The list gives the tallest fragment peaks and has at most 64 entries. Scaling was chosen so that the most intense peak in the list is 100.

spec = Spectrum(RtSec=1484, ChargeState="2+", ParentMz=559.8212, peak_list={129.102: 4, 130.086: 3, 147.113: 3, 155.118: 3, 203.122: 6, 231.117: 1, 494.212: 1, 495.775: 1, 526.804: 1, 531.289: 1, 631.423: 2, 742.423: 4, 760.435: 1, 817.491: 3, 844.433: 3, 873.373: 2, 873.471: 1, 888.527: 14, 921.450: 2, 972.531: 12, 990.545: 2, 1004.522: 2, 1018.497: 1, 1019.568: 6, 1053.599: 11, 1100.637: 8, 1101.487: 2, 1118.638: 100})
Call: VMAADRSLKK
Confidence in the match: very high, 99%
Runners-up: none
Modifications: none | Elemental formula: C47H87N15O14S | Calculated monoisotopic mass: 1117.6278 Da | Protein match: Testis-specific Y-encoded-like protein 1 (TSPYL1, Q9H0U9)
Matched peaks: p+ = 1118.64, y8+ = 888.53, b9+ = 972.53, y9+ = 1019.57, a2+ = 203.12, y1-H2O+ = 129.10, y1+ = 147.11, b8+ = 844.43, y1-NH3+ = 130.09, y7+ = 817.49, y5+ = 631.42, b2+ = 231.12

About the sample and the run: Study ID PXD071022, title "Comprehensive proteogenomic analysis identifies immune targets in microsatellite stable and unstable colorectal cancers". Organism: Homo sapiens. The sample: material: primary tumor tissue (colon); clinical group: colorectal adenocarcinoma; extract: HLA class I peptides (W6/32 immunoprecipitation). There was no protease digestion in this experiment. The mass spectrometer used for acquisition was Orbitrap Ascend.